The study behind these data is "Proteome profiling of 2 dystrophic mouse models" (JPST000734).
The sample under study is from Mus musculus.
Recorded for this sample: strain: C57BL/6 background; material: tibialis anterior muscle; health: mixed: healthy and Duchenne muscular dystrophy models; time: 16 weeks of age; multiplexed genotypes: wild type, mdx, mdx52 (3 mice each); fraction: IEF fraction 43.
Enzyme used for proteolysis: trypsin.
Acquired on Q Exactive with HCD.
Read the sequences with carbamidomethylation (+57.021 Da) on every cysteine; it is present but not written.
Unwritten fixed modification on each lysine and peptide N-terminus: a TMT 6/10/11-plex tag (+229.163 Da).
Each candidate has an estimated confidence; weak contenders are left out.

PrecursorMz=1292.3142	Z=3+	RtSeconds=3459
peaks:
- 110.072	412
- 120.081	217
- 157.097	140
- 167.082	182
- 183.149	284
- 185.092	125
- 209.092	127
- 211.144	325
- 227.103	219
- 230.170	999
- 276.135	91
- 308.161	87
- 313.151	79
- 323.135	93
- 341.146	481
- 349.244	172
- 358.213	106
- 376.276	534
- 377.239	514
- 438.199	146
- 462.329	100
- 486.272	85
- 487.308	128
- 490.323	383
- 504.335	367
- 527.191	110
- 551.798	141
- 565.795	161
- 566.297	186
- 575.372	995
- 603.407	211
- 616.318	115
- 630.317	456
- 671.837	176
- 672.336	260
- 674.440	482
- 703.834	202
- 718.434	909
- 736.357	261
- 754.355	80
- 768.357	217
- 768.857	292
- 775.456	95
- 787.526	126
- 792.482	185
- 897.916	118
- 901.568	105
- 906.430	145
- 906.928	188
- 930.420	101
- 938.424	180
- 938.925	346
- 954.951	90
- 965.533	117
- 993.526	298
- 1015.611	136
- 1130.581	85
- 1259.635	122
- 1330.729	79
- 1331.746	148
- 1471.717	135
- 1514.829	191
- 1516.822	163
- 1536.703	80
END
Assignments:
110.07  Imm-H
120.08  Imm-F
157.10  int(PS-CO)
167.08  int(PS-H2O)
183.15  int(PL-CO)
185.09  int(PS)
209.09  int(EP-H2O)
211.14  int(PL)
227.10  int(EP)
230.17  intact tag
276.14  int(FQ)
313.15  int(QPS)
323.14  int(PEN-H2O)
341.15  int(PEN)
349.24  a1
358.21  int(PLF)
376.28  y1
377.24  b1
438.20  int(PENP)
462.33  a2
486.27  int(PLFQ)
487.31  y2-NH3
490.32  b2
504.34  y2
565.80  b7 2+
566.30  b7 2+ M+1
575.37  y3
603.41  b3
630.32  b8 2+
674.44  y4
703.83  b9 2+
718.43  b4
768.36  b10 2+
768.86  b10 2+ M+1
775.46  b5
787.53  y5
901.57  y6
938.42  b13 2+
938.93  b13 2+ M+1
965.53  a6
993.53  b6
1015.61  y7
1130.58  b7
1259.64  b8
1330.73  y10
1514.83  y12
Ranked matches:
- FILDGW(+31.99)HEM(+15.99)EPENPLFQPSPSMNNLVAQK (90%)
Elemental formula: C168[13C]8H266N40[15N]2O52S2; Theoretical neutral mass: 3873.9112 Da; Explained intensity: 83%; Cleavages seen: 20 of 28; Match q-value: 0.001; Protein match: Hydroxyacyl-coenzyme A dehydrogenase, mitochondrial (Hadh, Q61425); Species: Mus musculus; Observed mass: 3873.921 Da; Residues whose order the peaks leave open: P11-N13, P14-Q17, P18-S19, P20-M22